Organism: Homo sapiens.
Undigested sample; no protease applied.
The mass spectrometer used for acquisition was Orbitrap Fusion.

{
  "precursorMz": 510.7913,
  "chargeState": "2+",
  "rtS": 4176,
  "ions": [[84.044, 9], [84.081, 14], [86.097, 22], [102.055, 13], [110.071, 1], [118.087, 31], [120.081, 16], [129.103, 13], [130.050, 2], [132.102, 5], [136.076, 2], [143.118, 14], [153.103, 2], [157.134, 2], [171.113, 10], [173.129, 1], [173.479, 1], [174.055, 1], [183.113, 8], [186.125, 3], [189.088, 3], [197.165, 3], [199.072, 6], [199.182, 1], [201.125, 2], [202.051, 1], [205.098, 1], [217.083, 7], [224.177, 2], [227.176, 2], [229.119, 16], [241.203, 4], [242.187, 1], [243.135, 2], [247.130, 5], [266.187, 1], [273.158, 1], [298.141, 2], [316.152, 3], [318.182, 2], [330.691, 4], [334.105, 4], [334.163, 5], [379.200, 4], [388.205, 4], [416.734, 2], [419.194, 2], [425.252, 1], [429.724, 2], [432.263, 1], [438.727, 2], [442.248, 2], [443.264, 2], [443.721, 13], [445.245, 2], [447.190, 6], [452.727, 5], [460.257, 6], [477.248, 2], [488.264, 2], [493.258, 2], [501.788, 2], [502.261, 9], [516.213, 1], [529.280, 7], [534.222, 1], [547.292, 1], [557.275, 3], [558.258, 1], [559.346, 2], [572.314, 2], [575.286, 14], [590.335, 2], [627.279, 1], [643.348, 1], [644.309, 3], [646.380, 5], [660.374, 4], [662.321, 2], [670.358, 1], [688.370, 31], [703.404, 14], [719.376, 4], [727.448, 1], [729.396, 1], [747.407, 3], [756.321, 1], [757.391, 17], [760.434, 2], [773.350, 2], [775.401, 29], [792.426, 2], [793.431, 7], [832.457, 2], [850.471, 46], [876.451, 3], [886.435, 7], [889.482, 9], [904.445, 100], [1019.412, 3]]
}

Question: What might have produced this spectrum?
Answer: AVFGSGKLEL - confident

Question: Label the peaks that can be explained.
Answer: 132.102: y1; 559.346: y5; 646.380: y6; 703.404: y7; 850.471: y8; 171.113: b2; 318.182: b3; 760.434: b8; 889.482: b9; 445.245: b9^2; 243.135: y2-H2O; 832.457: y8-H2O; 416.734: y8-H2O^2; 153.103: b2-H2O; 143.118: a2; 501.788: parent-H2O^2; 273.158: int SGK; 84.044: immonium E-H2O; 84.081: immonium K-NH3; 86.097: immonium L/I; 102.055: immonium E; 120.081: immonium F

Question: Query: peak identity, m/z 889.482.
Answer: That peak, m/z 889.482, is b9: the first 9 residues (AVFGSGKLE), charge 1+.

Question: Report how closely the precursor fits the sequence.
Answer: By calculation the m/z is 510.7898, which means an error of +2.8 ppm.

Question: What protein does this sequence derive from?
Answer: E3 ubiquitin-protein ligase RNF216 (RNF216, Q9NWF9), residues 548 to 557.

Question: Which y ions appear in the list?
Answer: y1, y5, y6, y7 and y8.